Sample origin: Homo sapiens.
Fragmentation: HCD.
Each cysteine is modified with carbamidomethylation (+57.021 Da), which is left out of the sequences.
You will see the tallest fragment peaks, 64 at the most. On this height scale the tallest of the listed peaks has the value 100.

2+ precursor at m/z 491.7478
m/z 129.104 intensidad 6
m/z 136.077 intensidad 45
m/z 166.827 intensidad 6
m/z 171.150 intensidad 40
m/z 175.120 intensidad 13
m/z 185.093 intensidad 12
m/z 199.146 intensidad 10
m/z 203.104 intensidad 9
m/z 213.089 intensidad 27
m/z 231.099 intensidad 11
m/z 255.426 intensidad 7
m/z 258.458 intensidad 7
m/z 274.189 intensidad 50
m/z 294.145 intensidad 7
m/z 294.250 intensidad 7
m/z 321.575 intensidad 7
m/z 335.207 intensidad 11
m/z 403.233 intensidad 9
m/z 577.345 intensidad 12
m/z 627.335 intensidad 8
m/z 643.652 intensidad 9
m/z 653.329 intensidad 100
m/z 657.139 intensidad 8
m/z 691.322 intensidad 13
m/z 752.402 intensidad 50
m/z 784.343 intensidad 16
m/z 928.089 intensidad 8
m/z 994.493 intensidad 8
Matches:
1. ETVYSEVR: 0.99
Modifications: none
Molecular formula: C42H67N11O16
Protein: Platelet endothelial cell adhesion molecule (PECAM1, P16284)
Organism: Homo sapiens
Observed mass: 981.481 Da
Fragment annotation:
- imm. Y, 136.077
- y1, 175.120
- a2, 203.104
- b2-H2O, 213.089
- b2, 231.099
- y2, 274.189
- y3, 403.233
- y5, 653.329
- y6, 752.402